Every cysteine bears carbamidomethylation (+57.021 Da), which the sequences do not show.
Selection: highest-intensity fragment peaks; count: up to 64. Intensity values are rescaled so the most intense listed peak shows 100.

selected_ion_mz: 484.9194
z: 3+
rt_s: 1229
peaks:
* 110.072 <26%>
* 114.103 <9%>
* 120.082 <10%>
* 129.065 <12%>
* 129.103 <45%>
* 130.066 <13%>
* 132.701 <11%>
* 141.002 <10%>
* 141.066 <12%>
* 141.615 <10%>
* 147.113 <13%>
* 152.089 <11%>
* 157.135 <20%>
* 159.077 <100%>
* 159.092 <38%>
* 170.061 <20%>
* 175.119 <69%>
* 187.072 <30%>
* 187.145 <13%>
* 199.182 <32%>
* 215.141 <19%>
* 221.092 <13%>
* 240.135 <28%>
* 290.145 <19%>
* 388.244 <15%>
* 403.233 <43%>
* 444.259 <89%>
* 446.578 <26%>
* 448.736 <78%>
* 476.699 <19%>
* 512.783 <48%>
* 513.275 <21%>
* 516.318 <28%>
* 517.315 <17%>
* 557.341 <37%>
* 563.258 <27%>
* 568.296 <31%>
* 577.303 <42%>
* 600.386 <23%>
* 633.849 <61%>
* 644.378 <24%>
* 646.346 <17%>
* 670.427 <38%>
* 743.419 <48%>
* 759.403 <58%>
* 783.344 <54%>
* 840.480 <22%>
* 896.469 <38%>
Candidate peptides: {"DALEKHDQLLDR": "very high"}
Formula: C61H101N19O22; Monoisotopic mass: 1451.7369 Da; Share of listed intensity explained: 49%; Cleavages seen: 11 of 11; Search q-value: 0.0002; Source protein: Progesterone-induced-blocking factor 1 (PIBF1, Q8WXW3); Measured neutral mass: 1451.736 Da
Fragment annotation:
110.072 → imm. H
159.077 → a2
175.119 → y1
187.072 → b2
290.145 → y2
403.233 → y3
446.578 → y11³⁺
448.736 → y7²⁺
512.783 → y8²⁺
516.318 → y4
568.296 → y9-H2O²⁺
577.303 → y9²⁺
633.849 → y10²⁺
644.378 → y5
759.403 → y6
896.469 → y7

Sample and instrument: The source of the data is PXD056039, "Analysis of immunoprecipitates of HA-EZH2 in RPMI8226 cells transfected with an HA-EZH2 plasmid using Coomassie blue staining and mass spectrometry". Taxon: Homo sapiens. Digestion: trypsin. Spectra were acquired by HCD fragmentation; the instrument was LTQ Orbitrap.